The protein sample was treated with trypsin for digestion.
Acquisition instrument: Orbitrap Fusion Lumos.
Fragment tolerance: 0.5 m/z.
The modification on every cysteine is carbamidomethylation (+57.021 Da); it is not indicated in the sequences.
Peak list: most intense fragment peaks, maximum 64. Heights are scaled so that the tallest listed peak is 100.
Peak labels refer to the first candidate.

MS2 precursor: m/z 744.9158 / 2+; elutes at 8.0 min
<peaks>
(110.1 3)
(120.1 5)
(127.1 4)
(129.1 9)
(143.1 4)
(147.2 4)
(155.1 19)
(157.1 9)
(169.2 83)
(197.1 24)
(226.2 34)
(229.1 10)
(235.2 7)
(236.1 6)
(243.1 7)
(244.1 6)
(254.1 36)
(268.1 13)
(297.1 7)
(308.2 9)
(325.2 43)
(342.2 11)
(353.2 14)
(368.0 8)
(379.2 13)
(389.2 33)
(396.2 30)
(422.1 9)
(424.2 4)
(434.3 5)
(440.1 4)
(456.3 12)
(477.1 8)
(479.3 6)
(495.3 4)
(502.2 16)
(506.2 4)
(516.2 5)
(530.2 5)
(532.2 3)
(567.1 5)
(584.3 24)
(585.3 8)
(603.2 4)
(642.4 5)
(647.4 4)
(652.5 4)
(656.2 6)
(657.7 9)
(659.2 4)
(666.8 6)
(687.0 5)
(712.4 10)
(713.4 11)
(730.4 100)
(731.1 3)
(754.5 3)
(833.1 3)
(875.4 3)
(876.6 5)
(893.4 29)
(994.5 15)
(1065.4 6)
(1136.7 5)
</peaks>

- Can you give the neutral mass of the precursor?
  Taking the proton mass 1.00728 off the m/z and then multiplying by 2 gives 1487.817 Da.

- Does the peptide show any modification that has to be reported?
  No modification to report.

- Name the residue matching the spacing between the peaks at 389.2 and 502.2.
  A residue mass of 113.1, that of leucine or isoleucine (L/I), matches the observed gap of 113.0.

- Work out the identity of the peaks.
  129.1: a2 or y1-H2O | 147.2: y1 | 157.1: b2 | 226.2: a3 | 254.1: b3 | 325.2: a4 | 353.2: b4 | 389.2: y3 | 396.2: a5 | 424.2: b5 | 495.3: b6 | 502.2: y4 | 666.8: y12^2 | 712.4: y6-H2O | 713.4: y6-NH3 | 730.4: y6 | 875.4: y7-H2O | 893.4: y7 | 994.5: y8 | 1136.7: y10

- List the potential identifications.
  VGPVAATYPMLNKK
Chance of being right: 99%

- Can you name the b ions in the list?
  b2, b3, b4, b5 and b6.

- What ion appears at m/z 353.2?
  The signal at m/z 353.2 is annotated b4: the first 4 residues (VGPV), charge 1+.

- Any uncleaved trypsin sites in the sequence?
  The peptide has 1, after K13.